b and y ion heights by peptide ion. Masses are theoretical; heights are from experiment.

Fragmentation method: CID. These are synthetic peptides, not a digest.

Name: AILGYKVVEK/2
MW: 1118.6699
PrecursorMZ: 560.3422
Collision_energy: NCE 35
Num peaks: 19
185.128 7 b2
276.155 3 y2
298.213 2 b3
355.234 2 b4
375.224 3 y3
383.229 2 y6(2+)
411.740 7 y7(2+)
468.282 100 y8(2+)
474.292 5 y4
518.297 2 b5
524.824 9 y9(2+)
602.387 7 y5
646.392 2 b6
745.461 4 b7
765.451 8 y6
822.472 36 y7
844.529 5 b8
935.556 29 y8
973.572 8 b9

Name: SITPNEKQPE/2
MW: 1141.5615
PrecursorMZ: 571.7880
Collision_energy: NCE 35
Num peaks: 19
201.123 6 b2
245.113 44 y2
302.171 16 b3
372.680 3 y6(2+)
373.172 2 y3
421.206 38 y7(2+)
449.735 4 b8(2+)
471.730 100 y8(2+)
498.261 7 b9(2+)
501.267 9 y4
513.267 4 b5
528.272 3 y9(2+)
630.309 3 y5
642.309 3 b6
744.352 27 y6
770.404 5 b7
841.405 49 y7
898.463 83 b8
942.453 25 y8

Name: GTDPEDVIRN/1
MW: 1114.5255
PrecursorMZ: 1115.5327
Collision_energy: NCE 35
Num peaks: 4
501.314 5 y4
616.341 3 y5
842.437 100 y7
983.479 7 b9

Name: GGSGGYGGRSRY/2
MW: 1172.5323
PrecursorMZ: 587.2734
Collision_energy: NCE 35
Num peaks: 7
425.214 20 y3
458.225 10 y8(2+)
479.188 20 b6
486.736 10 y9(2+)
496.736 100 b11(2+)
530.252 10 y10(2+)
749.333 20 b9

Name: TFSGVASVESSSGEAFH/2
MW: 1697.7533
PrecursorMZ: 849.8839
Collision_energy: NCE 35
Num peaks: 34
303.145 4 y2
374.182 12 y3
411.175 1 y8(2+)
475.696 3 y9(2+)
492.245 12 b5
503.225 6 y4
560.246 21 y5
563.282 10 b6
568.746 2 y11(2+)
604.265 3 y12(2+)
647.278 24 y6
650.314 4 b7
653.799 1 y13(2+)
682.310 2 y14(2+)
725.826 23 y15(2+)
734.310 35 y7
749.383 12 b8
799.360 3 y16(2+)
821.342 69 y8
878.425 10 b9
950.385 100 y9
965.457 9 b10
1049.453 35 y10
1052.490 5 b11
1136.485 65 y11
1139.521 6 b12
1196.543 3 b13
1207.523 78 y12
1306.591 3 y13
1325.586 12 b14
1363.612 6 y14
1396.623 4 b15
1450.645 8 y15
1543.691 5 b16

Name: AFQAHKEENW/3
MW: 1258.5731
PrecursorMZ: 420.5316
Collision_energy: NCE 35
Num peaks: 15
205.097 21 y1
219.113 29 b2
319.140 3 y2
342.185 3 b6(2+)
347.171 5 b3
353.164 2 y5(2+)
406.706 5 b7(2+)
457.212 22 y7(2+)
471.227 8 b8(2+)
521.241 100 y8(2+)
528.249 54 b9(2+)
555.267 3 b5
577.225 5 y4
594.775 46 y9(2+)
705.320 2 y5

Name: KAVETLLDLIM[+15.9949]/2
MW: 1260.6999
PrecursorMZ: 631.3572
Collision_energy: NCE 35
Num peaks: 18
279.137 17 y2
299.208 2 b3
392.221 8 y3
428.250 5 b4
492.292 6 b9(2+)
507.248 23 y4
529.298 7 b5
548.834 9 b10(2+)
620.332 13 y5
642.382 12 b6
733.416 9 y6
755.466 37 b7
834.464 8 y7
870.493 17 b8
963.507 5 y8
983.577 41 b9
1062.575 1 y9
1096.661 100 b10

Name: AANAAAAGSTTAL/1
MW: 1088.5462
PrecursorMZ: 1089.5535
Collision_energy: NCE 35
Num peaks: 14
470.236 3 b6
541.273 3 b7
549.288 1 y6
598.294 8 b8
620.325 9 y7
685.326 13 b9
691.362 16 y8
762.399 6 y9
786.374 8 b10
833.436 9 y10
887.422 22 b11
947.479 3 y11
958.459 100 b12
1018.516 3 y12

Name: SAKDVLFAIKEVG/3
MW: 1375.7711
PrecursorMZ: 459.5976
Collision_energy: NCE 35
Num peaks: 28
175.108 3 y2
201.603 1 b4(2+)
273.168 15 y5(2+)
287.171 5 b3
304.150 2 y3
307.679 16 b6(2+)
308.687 42 y6(2+)
381.213 51 b7(2+)
382.221 97 y7(2+)
402.198 5 b4
416.732 77 b8(2+)
432.245 37 y4
438.763 8 y8(2+)
473.274 17 b9(2+)
488.297 1 y9(2+)
501.267 12 b5
537.321 6 b10(2+)
545.329 77 y5
545.811 37 y10(2+)
601.843 100 b11(2+)
609.858 5 y11(2+)
614.351 75 b6
616.366 63 y6
651.377 74 b12(2+)
761.419 22 b7
763.435 24 y7
832.456 15 b8
945.540 2 b9

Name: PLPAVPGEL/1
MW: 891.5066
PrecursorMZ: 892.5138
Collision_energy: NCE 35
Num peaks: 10
308.197 4 b3
379.234 23 b4
415.219 64 y4
478.302 100 b5
514.287 10 y5
575.355 4 b6
632.377 5 b7
682.377 61 y7
761.419 40 b8
795.461 3 y8